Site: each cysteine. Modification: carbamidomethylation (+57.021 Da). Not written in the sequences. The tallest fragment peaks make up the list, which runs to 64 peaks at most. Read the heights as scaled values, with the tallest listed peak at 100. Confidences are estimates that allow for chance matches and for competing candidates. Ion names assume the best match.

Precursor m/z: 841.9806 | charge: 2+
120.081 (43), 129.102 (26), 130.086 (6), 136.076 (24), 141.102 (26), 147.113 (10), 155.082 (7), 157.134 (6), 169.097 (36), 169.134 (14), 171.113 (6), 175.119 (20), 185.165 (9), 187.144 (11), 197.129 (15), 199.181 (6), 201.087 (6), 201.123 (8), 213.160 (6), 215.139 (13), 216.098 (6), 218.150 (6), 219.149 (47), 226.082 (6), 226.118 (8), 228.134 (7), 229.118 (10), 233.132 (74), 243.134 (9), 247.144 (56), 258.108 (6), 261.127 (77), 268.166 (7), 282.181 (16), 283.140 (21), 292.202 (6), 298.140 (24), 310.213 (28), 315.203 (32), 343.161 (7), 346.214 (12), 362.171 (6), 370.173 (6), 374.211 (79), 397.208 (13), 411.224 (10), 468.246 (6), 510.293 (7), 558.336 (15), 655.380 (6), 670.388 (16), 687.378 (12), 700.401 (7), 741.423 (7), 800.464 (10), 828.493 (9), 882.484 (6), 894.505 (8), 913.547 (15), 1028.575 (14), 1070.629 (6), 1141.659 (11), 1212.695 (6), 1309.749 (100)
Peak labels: 175.119 (y1 +R) | 558.336 (y5) | 687.378 (y6 +E) | 800.464 (y7 +I) | 913.547 (y8 +L) | 1028.575 (y9 +D) | 1141.659 (y10 +L) | 1212.695 (y11 +A) | 1309.749 (y12 +P) | 261.127 (b2 +M[Oxidation]I) | 374.211 (b3 +I) | 655.380 (b6 +PAL) | 197.129 (b2-CH4SO) | 310.213 (b3-CH4SO) | 233.132 (a2) | 346.214 (a3) | 282.181 (int IPA) | 397.208 (int PALD) | 510.293 (int PALDL)
Peptide candidates: {"M[Oxidation]IIPALDLIEGQVVR": "firm, 99%"}
Monoisotopic mass: 1681.9437 Da; Precursor mass error: +1.8 ppm; Protein's organism: Aliivibrio salmonicida; Observed mass: 1681.947 Da

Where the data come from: The sample was prepared from Aliivibrio salmonicida LFI1238. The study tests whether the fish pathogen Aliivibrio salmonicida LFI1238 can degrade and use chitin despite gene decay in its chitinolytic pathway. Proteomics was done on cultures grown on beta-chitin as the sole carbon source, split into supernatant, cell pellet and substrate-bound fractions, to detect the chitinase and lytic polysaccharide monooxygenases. Experimental condition: strain: LFI1238; medium: minimal medium with 1% beta-chitin as sole carbon source; time: mid-exponential phase. Proteins were proteolysed with trypsin. Acquisition details: instrument Q Exactive, fragmentation HCD.